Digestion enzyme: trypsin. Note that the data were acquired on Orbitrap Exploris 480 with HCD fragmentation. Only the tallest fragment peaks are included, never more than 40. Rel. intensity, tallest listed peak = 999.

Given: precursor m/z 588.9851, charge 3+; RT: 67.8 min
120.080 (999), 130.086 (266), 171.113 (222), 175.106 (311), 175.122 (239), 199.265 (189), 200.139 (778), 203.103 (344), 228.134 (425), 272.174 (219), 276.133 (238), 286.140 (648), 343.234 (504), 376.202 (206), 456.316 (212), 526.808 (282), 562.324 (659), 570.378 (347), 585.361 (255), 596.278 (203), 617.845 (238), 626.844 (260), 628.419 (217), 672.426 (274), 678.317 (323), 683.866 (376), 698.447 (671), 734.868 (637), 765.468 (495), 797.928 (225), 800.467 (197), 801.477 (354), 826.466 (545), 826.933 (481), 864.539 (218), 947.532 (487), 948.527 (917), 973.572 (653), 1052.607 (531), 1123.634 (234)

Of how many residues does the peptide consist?
A total of 16 residues.

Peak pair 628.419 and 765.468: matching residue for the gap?
The observed gap, 137.049, agrees with the residue mass of histidine (H), 137.059.

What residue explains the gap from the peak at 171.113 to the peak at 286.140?
They sit 115.027 apart, and that matches aspartate (D) (residue mass 115.027).

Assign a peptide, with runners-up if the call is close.
#1 LGDLNEAGMVHNLLIR - 99%

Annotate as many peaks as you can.
562.32: y(10)^2, 286.14: b(3), 1052.61: y(9), 765.47: y(6), 683.87: y(12)^2, 526.81: y(9)^2, 626.84: y(11)^2, 175.12: y(1), 617.85: y(11)-H2O^2, 1123.63: y(10), 797.93: y(14)^2, 171.11: b(2), 864.54: y(7), 628.42: y(5)

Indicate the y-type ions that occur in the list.
y1, y5, y6, y7, y9, y10, y11, y12 and y14.

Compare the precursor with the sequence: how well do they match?
Compared with the calculated m/z (588.9857), the error amounts to -1.0 ppm.

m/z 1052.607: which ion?
The peak at m/z 1052.607 is y(9): the last 9 residues (GMVHNLLIR), charge 1+.